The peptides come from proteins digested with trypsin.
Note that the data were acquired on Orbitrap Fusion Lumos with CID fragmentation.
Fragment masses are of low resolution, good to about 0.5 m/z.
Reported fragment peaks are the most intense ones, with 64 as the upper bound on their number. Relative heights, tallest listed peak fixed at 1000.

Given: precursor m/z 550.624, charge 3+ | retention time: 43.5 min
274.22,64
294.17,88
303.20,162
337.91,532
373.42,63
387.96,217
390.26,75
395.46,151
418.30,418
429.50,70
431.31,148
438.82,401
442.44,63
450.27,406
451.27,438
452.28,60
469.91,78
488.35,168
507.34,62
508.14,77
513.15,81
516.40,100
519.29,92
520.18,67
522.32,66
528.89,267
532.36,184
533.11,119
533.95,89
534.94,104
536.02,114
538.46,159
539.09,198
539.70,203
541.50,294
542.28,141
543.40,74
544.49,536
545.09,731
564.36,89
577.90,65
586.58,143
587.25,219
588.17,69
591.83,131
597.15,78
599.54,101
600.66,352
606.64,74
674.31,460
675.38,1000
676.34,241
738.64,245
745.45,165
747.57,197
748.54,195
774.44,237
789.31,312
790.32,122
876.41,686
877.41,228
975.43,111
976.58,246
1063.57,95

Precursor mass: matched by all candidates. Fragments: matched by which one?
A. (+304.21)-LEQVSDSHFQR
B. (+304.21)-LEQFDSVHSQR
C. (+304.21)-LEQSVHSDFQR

Candidate A. A count of matched b and y ions gives 19 for A, 8 for B and 12 for C.

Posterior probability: 0.99
Annotation: b2(2+) (274.22), y4(2+) (294.17), y2 (303.20), y5(2+) (337.91), a1 (390.26), y6(2+) (395.46), b1 (418.30), b5(2+) (431.31), y7(2+) (438.82), y3 (450.27), y8(2+) (488.35), a2 (519.29), b7(2+) (532.36), y4 (587.25), y4 13C (588.17), b8-18(2+) (591.83), b8(2+) (600.66), y5 or b9(2+) (674.31), b3 (675.38), b3 13C (676.34), b10(2+) (738.64), b4 (774.44), y6 (789.31), y6 13C (790.32), y7 (876.41), y7 13C (877.41), y8 (975.43), b6 (976.58), b7 (1063.57)